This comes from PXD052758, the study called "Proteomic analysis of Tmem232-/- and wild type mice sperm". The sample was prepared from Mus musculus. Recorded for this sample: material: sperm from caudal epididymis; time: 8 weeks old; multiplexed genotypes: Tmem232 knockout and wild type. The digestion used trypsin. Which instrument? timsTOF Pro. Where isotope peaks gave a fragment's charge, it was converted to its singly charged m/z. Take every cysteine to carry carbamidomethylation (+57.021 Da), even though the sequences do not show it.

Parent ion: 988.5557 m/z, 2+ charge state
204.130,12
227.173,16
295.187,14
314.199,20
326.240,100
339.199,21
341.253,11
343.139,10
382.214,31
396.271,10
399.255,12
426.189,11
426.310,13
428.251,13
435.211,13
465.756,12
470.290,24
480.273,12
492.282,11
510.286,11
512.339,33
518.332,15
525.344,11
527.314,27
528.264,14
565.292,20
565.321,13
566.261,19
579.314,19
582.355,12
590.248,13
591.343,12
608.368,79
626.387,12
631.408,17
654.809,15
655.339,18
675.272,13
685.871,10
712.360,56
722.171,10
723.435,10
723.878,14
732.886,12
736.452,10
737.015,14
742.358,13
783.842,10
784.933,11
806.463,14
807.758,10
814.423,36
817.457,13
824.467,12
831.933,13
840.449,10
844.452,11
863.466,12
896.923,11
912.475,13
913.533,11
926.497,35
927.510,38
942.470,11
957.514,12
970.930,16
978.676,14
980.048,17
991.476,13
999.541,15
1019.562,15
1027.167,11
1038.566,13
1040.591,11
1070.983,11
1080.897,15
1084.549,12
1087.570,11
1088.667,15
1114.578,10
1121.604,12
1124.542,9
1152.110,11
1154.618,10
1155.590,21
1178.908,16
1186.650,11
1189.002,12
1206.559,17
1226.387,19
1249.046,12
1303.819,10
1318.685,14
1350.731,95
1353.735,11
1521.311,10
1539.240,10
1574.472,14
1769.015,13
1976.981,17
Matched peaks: 227.173 (b(2)); 326.240 (b(3)); 399.255 (IVVS internal); 512.339 (b(5)); 565.292 (y(4)); 566.261 (FVTW(+31.99) internal); 608.368 (b(6)-18); 626.387 (b(6)); 712.360 (y(5)); 723.435 (b(7)); 723.878 (y(12)-18^2); 732.886 (y(12)^2); 926.497 (y(7)); 980.048 (parent-17^2); 1154.618 (y(9)); 1350.731 (y(11))
Assignment: IIVVSNPVDILTFVTW(+31.99)K
Confidence in the match: toss-up
Other possibilities: none in contention
Neutral mass: 1975.097 Da